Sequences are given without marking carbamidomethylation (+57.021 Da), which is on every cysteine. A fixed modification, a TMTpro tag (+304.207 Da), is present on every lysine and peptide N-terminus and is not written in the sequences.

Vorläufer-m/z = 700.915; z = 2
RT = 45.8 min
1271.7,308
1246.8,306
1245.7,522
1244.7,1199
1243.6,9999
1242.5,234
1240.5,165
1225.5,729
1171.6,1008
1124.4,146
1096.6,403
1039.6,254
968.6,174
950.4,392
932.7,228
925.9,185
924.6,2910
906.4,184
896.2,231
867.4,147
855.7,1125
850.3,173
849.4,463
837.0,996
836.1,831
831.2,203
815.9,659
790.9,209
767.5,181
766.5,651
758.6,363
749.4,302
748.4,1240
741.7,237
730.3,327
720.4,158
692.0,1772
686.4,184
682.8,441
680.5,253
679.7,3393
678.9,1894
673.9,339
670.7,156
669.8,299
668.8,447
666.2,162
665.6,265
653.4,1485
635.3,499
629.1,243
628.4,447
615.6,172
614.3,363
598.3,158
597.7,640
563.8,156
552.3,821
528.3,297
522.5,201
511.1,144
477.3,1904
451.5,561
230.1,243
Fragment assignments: 451.5 (y1+); 477.3 (b2+); 552.3 (y2+); 635.3 (b4+); 653.4 (y3+); 692.0 (prec-H2O++); 730.3 (b5-H2O+); 748.4 (b5+); 749.4 (b5+ isotope); 766.5 (y4+); 767.5 (y4+ isotope); 849.4 (b6+); 850.3 (b6+ isotope); 924.6 (y6+); 950.4 (b7+); 1039.6 (y7+)
Match: GDGTITTK
Confidence: secure, 99%
Elemental formula: C48[13C]14H107N11[15N]4O20 | Bonds covered: 6 of 7 | Observed mass: 1399.815 Da | Residues whose order the peaks leave open: G3-T4

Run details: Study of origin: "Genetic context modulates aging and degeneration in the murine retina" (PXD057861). The sample originates from Mus musculus. Sample conditions: material: retina; mixed conditions: nine mouse strains at 4, 12 and 18 months, both sexes, plus pooled carrier channel. Enzymatic digestion was performed using trypsin. Tandem mass spectra were obtained on Orbitrap Eclipse by means of CID fragmentation. Expect fragment mass errors of up to 0.5 m/z.